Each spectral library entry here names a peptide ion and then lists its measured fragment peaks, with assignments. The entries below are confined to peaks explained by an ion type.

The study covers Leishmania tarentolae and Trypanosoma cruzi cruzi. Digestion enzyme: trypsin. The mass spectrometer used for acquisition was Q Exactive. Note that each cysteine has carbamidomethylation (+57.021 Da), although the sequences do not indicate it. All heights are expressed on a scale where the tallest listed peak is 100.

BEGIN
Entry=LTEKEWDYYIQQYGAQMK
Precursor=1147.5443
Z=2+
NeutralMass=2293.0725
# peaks
197.13	65% b_2-H2O
240.13	85% internal EK-H2O
258.14	35% internal EK
278.15	35% y_2
326.17	47% b_3-H2O
389.18	39% y_3-NH3
406.21	28% y_3
477.25	34% y_4
534.27	78% y_5
583.31	45% b_5-H2O
601.32	100% b_5
697.33	87% y_6
825.40	40% y_7
902.41	43% b_7
953.45	30% y_8
1066.53	54% y_9
1229.60	58% y_10
1230.60	61% y_10 13C
1392.67	79% y_11
1507.68	52% y_12
1693.78	50% y_13
1822.79	45% y_14
END
Reliability: very strong

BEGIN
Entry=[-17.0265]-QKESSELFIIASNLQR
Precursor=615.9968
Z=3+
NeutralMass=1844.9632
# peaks
157.13	7% internal IA-CO
175.12	21% y_1
185.13	7% internal IA
202.08	6% internal SN
217.08	7% internal ES
233.16	7% internal LF-CO
240.13	9% b_2
261.16	5% internal LF
286.15	7% y_2-NH3
303.18	6% y_2
416.26	10% y_3
530.30	14% y_4
599.33	5% y_5-H2O
654.27	6% b_6-H2O
671.35	9% y_6-NH3
672.28	11% b_6
688.37	100% y_6
785.37	22% b_7
801.46	63% y_7
904.44	6% a_8
914.55	8% y_8
915.55	9% y_8 13C
932.43	29% b_8
1045.52	22% b_9
END
Reliability: very strong

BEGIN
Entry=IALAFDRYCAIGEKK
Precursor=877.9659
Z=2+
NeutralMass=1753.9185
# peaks
129.10	100% y_1-H2O
130.09	8% y_1-NH3
147.11	21% y_1
157.13	12% a_2
185.13	28% b_2
257.20	7% y_2-H2O
275.21	36% y_2
298.21	21% b_3
315.17	6% internal GEK
369.25	8% b_4
461.27	40% y_4
562.80	6% y_9++
574.35	9% y_5
631.34	4% b_6
729.37	4% y_12++
785.90	17% y_13++
787.45	10% b_7
805.43	6% y_7
821.42	13% y_14++
868.96	31% precursor-H2O++
950.51	6% b_8
1110.54	10% b_9
1124.59	13% y_9
1153.58	13% a_10
1181.58	28% b_10
1266.67	21% a_11
1294.66	45% b_11
1351.69	20% b_12
1386.68	11% y_11
1452.73	16% a_13
1457.73	11% y_12
1480.73	68% b_13
1608.82	12% b_14
END
Reliability: very strong

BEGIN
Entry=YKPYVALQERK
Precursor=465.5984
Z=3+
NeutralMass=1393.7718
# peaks
129.10	100% y_1-H2O
136.08	25% Y immonium
152.11	3% y_2++
275.14	4% b_2-NH3
360.19	13% internal PYV
422.25	7% y_7++
431.23	7% internal PYVA
503.79	5% y_8++
543.29	4% y_4-NH3
552.31	38% y_9++
560.31	14% y_4
616.35	6% y_10++
673.40	12% y_5
744.44	28% y_6
843.50	30% y_7
1006.56	15% y_8
END
Reliability: very strong

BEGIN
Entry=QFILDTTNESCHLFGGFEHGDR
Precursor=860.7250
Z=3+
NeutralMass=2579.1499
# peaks
248.14	88% a_2
258.12	29% b_2-H2O
276.13	37% b_2
347.17	24% y_3
372.19	33% b_3-NH3
389.22	37% b_3
484.23	34% y_4
817.36	27% y_7
824.36	17% y_14++
824.85	20% y_14++ 13C
854.72	53% precursor-H2O+++
874.38	51% y_8
931.91	19% y_16++
982.42	63% y_17++
1021.44	86% y_9
1039.93	100% y_18++
1096.48	63% y_19++
1134.54	34% y_10
1153.02	31% y_20++
1153.51	54% y_20++ 13C
END
Reliability: very strong